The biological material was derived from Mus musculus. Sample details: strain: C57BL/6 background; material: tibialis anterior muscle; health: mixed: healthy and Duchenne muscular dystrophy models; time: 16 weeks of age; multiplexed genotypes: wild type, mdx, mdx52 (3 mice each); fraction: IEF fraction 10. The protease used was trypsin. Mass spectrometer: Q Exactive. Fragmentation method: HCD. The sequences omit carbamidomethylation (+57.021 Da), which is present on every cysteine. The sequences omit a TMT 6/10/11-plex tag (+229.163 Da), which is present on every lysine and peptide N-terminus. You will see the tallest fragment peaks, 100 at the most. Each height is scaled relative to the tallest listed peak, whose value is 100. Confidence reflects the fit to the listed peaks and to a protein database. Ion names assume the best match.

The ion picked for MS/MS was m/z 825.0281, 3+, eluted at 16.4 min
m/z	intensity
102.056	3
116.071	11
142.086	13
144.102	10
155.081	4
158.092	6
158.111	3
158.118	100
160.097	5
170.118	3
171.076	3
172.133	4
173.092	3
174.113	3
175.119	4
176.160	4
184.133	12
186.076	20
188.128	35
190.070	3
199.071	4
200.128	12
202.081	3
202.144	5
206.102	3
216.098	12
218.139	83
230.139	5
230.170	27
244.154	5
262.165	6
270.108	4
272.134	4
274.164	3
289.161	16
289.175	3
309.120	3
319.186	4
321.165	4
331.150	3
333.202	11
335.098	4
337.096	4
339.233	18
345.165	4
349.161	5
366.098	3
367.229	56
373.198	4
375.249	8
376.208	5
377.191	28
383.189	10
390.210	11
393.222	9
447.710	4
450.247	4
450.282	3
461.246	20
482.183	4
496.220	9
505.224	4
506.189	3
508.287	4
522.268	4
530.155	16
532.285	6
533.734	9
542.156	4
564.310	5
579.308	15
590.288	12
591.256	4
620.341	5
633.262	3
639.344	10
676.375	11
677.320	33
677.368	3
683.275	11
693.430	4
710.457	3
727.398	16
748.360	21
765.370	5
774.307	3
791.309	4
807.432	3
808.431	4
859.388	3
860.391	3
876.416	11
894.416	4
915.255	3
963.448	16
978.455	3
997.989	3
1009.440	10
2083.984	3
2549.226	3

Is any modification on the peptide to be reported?
None to report.

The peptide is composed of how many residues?
The peptide has 22 residues.

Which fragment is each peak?
175.119: y1 +R
289.161: y3 +GG
390.210: y4 +T
461.246: y5 +A
590.288: y6 +E
677.320: y7 +S
748.360: y8 +A
876.416: y9 +Q
963.448: y10 +S
367.229: b1 +H
579.308: b3 +PD
765.370: b5 +GE
383.189: b5^2
894.416: b6 +E
447.710: b6^2
1009.440: b7 +D
505.224: b7^2
533.734: b8^2 +G
158.092: y1-17
272.134: y3-17
859.388: y9-17
496.220: b7-18^2
683.275: b11-17^2
339.233: a1
216.098: internal-TGG
270.108: internal-PDG
102.056: E immonium
230.170: whole tag
860.391: y9-17 M+1

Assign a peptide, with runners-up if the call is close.
HPDGEEDGNSDQSQASEATGGR - 0.99